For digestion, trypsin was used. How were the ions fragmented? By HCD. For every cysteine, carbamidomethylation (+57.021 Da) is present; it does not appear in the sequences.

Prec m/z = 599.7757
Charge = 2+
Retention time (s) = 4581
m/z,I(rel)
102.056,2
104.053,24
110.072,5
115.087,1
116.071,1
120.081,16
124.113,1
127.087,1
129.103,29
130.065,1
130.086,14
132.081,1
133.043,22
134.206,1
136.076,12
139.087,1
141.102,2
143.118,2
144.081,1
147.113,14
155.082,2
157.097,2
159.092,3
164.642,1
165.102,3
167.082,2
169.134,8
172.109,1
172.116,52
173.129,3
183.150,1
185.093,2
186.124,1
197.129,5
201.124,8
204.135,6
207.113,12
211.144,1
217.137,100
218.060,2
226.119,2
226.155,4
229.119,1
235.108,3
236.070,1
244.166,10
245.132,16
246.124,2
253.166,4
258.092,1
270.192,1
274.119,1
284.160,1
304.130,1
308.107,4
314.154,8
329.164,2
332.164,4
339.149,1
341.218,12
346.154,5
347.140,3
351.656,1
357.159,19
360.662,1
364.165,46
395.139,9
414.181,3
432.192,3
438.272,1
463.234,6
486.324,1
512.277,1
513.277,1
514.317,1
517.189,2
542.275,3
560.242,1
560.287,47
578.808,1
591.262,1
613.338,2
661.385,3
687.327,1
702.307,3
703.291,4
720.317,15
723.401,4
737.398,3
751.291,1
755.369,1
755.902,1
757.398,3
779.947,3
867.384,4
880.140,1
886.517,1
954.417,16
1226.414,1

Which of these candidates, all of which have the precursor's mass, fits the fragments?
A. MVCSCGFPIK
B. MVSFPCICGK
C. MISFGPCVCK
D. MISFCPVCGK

Selected: D, MISFCPVCGK. Count the b and y ions that match: 1 for A, 3 for B, 7 for C and 11 for D.

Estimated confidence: 0.99
Interpreted peaks: 104.053 Imm-M; 120.081 Imm-F; 129.103 y1-H2O; 130.086 y1-NH3; 133.043 Imm-C(cam); 147.113 y1; 169.134 internal PV-CO; 173.129 internal IS-CO; 186.124 y2-H2O; 197.129 internal PV; 201.124 internal IS; 204.135 y2; 207.113 internal SF-CO; 217.137 a2; 218.060 internal CG; 235.108 internal SF; 245.132 b2; 258.092 internal CP; 308.107 internal FC; 314.154 b3-H2O; 332.164 b3; 346.154 y3-H2O; 347.140 y3-NH3; 357.159 internal CPV; 360.662 y6++; 364.165 y3; 395.139 internal SFC; 414.181 internal PVCG; 463.234 y4; 517.189 internal CPVC; 560.287 y5; 591.262 prec-NH3++; 703.291 y6-NH3; 720.317 y6; 867.384 y7; 954.417 y8